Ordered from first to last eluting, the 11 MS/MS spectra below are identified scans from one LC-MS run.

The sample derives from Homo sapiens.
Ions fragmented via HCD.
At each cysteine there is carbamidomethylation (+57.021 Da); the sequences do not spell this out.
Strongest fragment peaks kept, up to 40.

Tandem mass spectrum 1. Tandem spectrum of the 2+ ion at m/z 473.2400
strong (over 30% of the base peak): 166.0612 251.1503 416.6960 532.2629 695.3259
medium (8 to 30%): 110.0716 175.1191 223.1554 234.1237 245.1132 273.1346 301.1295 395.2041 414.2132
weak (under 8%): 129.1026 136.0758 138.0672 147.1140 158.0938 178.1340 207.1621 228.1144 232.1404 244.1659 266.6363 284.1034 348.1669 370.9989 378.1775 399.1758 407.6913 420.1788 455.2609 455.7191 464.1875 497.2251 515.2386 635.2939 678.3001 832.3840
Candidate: IHYHYGR (confidence 99%)
Annotation: y1 175.1191, y2 232.1404, y3 395.2041, y4 532.2629, y4(2+) 266.6363, y5 695.3259, y5(2+) 348.1669, y6 832.3840, y6(2+) 416.6960, b2 251.1503, b3 414.2132, y1-NH3 158.0938, y3-NH3 378.1775, y4-NH3 515.2386, y5-NH3 678.3001, a2 223.1554, HY-CO internal 273.1346, HY internal 301.1295, imm(H) 110.0716, imm(Y) 136.0758

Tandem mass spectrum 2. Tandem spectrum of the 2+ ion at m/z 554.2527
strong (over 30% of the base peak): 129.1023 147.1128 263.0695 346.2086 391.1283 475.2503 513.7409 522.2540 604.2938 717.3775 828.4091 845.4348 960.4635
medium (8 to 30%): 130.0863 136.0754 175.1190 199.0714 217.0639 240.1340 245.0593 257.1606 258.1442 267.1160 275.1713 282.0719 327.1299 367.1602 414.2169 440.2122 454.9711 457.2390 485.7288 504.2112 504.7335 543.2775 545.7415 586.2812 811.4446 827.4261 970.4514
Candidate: M[+15.9949]DQLEEAQK (confidence 99%)
Annotation: y1 147.1128, y2 275.1713, y3 346.2086, y4 475.2503, y5 604.2938, y6 717.3775, y7 845.4348, y8 960.4635, b2 263.0695, b3 391.1283, b4 504.2112, y1-H2O 129.1023, y1-NH3 130.0863, y2-H2O 257.1606, y2-NH3 258.1442, y4-H2O 457.2390, y5-H2O 586.2812, y7-H2O 827.4261, y7-NH3 828.4091, y7-H2O(2+) 414.2169, b2-CH4SO 199.0714, b2-H2O 245.0593, b3-CH4SO 327.1299, b4-CH4SO 440.2122, precursor-CH4SO(2+) 522.2540, precursor-NH3(2+) 545.7415

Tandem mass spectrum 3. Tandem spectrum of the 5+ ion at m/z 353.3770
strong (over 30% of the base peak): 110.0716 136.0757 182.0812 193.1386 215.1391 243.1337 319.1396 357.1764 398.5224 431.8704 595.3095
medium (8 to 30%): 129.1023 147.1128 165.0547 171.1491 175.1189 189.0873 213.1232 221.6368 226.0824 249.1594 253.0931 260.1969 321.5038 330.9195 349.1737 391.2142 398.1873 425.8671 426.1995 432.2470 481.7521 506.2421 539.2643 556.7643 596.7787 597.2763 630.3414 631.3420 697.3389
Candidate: LENITDDHKHQIHY (confidence 99%)
Annotation: y1 182.0812, y2 319.1396, y5 697.3389, y5(2+) 349.1737, y7(2+) 481.7521, y7(3+) 321.5038, y8(2+) 539.2643, y9(2+) 596.7787, y9(3+) 398.1873, y10(3+) 431.8704, b2 243.1337, b3 357.1764, a2 215.1391, DH internal 253.0931, imm(H) 110.0716, imm(Y) 136.0757, y9(3+) 13C 398.5224, y9(2+) 13C 597.2763

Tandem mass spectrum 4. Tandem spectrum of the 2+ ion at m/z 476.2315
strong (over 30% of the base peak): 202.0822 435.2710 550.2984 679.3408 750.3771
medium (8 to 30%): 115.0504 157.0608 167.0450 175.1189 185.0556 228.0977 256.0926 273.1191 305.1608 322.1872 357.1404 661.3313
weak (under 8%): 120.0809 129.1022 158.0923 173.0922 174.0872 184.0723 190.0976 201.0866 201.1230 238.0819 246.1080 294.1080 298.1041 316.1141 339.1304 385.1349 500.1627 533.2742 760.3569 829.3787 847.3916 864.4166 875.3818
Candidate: SNAEDIFR (confidence 99%)
Annotation: y1 175.1189, y2 322.1872, y3 435.2710, y4 550.2984, y5 679.3408, y6 750.3771, y7 864.4166, b2 202.0822, b3 273.1191, y1-NH3 158.0923, y2-NH3 305.1608, y4-NH3 533.2742, y5-H2O 661.3313, y7-NH3 847.3916, b2-H2O 184.0723, b2-NH3 185.0556, b3-NH3 256.0926, b4-NH3 385.1349, b5-NH3 500.1627, a2 174.0872, AE-CO internal 173.0922, AE internal 201.0866, AED-H2O internal 298.1041, AED internal 316.1141, imm(F) 120.0809

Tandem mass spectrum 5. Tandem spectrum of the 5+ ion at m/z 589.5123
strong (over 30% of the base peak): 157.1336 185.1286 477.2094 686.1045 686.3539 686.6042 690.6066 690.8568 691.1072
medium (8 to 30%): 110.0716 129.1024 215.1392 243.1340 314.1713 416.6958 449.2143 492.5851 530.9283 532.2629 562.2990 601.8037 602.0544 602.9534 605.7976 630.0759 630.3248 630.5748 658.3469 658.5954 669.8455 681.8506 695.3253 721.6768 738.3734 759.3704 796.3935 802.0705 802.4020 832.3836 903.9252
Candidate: [+43.0058]-RKALRLENITDDHKHQIHYHYGR (confidence 90%)
Annotation: y4 532.2629, y5 695.3253, y6 832.3836, y6(2+) 416.6958, y9(2+) 605.7976, y10(2+) 669.8455, y11(2+) 738.3734, y11(3+) 492.5851, y12(3+) 530.9283, y14(2+) 903.9252, y14(3+) 602.9534, y17(3+) 721.6768, y18(3+) 759.3704, imm(H) 110.0716

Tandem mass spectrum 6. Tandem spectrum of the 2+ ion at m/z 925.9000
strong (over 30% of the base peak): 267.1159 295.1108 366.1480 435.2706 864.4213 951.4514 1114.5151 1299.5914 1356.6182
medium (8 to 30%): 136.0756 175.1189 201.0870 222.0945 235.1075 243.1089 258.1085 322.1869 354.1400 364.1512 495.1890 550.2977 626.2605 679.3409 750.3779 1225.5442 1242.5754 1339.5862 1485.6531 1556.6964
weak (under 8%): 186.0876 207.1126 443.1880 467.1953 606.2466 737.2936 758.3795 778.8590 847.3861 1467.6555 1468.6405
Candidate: MYAEGGQYSNAEDIFR (confidence 90%)
Annotation: y1 175.1189, y2 322.1869, y3 435.2706, y4 550.2977, y5 679.3409, y6 750.3779, y7 864.4213, y8 951.4514, y9 1114.5151, y10 1242.5754, y11 1299.5914, y12 1356.6182, y13 1485.6531, y14 1556.6964, y14(2+) 778.8590, b2 295.1108, b3 366.1480, b4 495.1890, b7 737.2936, y7-NH3 847.3861, y10-NH3 1225.5442, y12-NH3 1339.5862, y13-H2O 1467.6555, y13-NH3 1468.6405, a2 267.1159, a4 467.1953, GQ internal 186.0876, AE internal 201.0870, YA-CO internal 207.1126, YA internal 235.1075, GGQ internal 243.1089, AEG internal 258.1085, YAE internal 364.1512, imm(Y) 136.0756

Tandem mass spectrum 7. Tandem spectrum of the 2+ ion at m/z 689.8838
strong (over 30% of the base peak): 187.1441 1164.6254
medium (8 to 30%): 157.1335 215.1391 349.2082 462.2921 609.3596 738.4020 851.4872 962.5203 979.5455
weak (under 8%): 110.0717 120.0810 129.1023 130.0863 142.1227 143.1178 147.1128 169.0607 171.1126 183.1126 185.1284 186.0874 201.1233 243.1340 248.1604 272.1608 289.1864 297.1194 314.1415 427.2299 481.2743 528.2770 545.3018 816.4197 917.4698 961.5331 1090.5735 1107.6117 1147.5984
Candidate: TIGQQLEFLTTK (confidence 99%)
Annotation: y1 147.1128, y2 248.1604, y3 349.2082, y4 462.2921, y5 609.3596, y6 738.4020, y7 851.4872, y8 979.5455, y9 1107.6117, y10 1164.6254, b2 215.1391, b3 272.1608, b5 528.2770, b8 917.4698, y1-H2O 129.1023, y1-NH3 130.0863, y8-H2O 961.5331, y8-NH3 962.5203, y8-H2O(2+) 481.2743, y9-NH3 1090.5735, y9-H2O(2+) 545.3018, y10-NH3 1147.5984, a2 187.1441, IG-CO internal 143.1178, IG internal 171.1126, GQ internal 186.0874, LE internal 243.1340, IGQQ internal 427.2299, imm(F) 120.0810

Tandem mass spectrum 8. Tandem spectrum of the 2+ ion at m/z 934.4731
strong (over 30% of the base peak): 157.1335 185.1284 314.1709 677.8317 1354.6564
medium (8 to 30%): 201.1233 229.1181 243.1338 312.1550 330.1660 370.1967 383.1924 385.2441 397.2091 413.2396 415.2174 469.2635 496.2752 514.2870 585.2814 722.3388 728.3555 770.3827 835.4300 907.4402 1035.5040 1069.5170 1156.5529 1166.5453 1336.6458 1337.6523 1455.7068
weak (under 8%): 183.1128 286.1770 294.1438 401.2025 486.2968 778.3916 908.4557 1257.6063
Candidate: ALEVTPTSSFLHHQMGL (confidence 99%)
Annotation: y5 585.2814, y6 722.3388, y7 835.4300, y9 1069.5170, y10 1156.5529, y11 1257.6063, y12 1354.6564, y12(2+) 677.8317, y13 1455.7068, y13(2+) 728.3555, b2 185.1284, b3 314.1709, b4 413.2396, b5 514.2870, y12-H2O 1336.6458, b5-H2O 496.2752, a2 157.1335, a3 286.1770, a4 385.2441, VT-H2O internal 183.1128, VT internal 201.1233, EV internal 229.1181, LE internal 243.1338, EVT-H2O internal 312.1550, EVT internal 330.1660, y12-H2O 13C 1337.6523

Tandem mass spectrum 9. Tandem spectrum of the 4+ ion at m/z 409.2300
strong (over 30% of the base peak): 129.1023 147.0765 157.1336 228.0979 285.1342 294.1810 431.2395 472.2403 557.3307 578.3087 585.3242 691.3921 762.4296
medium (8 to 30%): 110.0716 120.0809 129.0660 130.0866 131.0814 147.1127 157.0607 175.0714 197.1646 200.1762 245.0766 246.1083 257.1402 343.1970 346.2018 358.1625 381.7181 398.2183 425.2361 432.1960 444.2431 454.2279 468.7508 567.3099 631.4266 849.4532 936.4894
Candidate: KVDELISSAIFHFK (confidence 99%)
Annotation: y1 147.1127, y2 294.1810, y3 431.2395, y4 578.3087, y5 691.3921, y5(2+) 346.2018, y6 762.4296, y6(2+) 381.7181, y7 849.4532, y7(2+) 425.2361, y8 936.4894, y8(2+) 468.7508, b3 343.1970, b4 472.2403, b5 585.3242, y1-H2O 129.1023, y1-NH3 130.0866, b4-H2O 454.2279, b5-H2O 567.3099, a2 200.1762, a4 444.2431, a5 557.3307, SS-CO internal 147.0765, SS-H2O internal 157.0607, SS internal 175.0714, SSA-H2O internal 228.0979, DE internal 245.0766, SSA internal 246.1083, FH-CO internal 257.1402, FH internal 285.1342, DEL internal 358.1625, IFH internal 398.2183, imm(H) 110.0716, imm(F) 120.0809

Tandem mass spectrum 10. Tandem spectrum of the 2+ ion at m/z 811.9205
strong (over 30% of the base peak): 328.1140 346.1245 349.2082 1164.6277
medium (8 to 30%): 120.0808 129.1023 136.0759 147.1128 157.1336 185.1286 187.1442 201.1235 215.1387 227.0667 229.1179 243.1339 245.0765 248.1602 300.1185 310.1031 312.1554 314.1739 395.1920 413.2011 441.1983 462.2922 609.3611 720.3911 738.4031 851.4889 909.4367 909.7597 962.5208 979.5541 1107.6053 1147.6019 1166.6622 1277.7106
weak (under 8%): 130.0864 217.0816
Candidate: EDTIGQQLEFLTTK (confidence 99%)
Annotation: y1 147.1128, y2 248.1602, y3 349.2082, y4 462.2922, y5 609.3611, y6 738.4031, y7 851.4889, y8 979.5541, y9 1107.6053, y10 1164.6277, y11 1277.7106, b2 245.0765, b3 346.1245, y1-H2O 129.1023, y1-NH3 130.0864, y6-H2O 720.3911, y8-NH3 962.5208, y10-NH3 1147.6019, b2-H2O 227.0667, b3-H2O 328.1140, b4-H2O 441.1983, a2 217.0816, TI-CO internal 187.1442, TI internal 215.1387, LE internal 243.1339, imm(F) 120.0808

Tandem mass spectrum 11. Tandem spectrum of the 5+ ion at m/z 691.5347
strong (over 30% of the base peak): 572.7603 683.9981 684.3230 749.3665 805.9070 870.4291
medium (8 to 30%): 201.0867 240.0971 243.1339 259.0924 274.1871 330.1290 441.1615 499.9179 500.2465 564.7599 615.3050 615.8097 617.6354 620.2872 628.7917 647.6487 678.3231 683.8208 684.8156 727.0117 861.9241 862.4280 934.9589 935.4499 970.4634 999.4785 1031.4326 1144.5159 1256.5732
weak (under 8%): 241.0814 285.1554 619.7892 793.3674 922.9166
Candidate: KGQNKDALECLEQAEEIIQQEHSDKEEVR (confidence 90%)
Annotation: y2 274.1871, y7 862.4280, y8 999.4785, y8(2+) 500.2465, y9(2+) 564.7599, y10 1256.5732, y10(2+) 628.7917, y12(2+) 749.3665, y12(3+) 499.9179, y13(2+) 805.9070, y14(2+) 870.4291, y15(2+) 934.9589, y16(2+) 970.4634, y10-H2O(2+) 619.7892, y10-NH3(2+) 620.2872, y11-H2O(2+) 683.8208, y11-NH3(2+) 684.3230, y14-NH3(2+) 861.9241, AE internal 201.0867, EE-H2O internal 241.0814, LE internal 243.1339, EE internal 259.0924, AEE internal 330.1290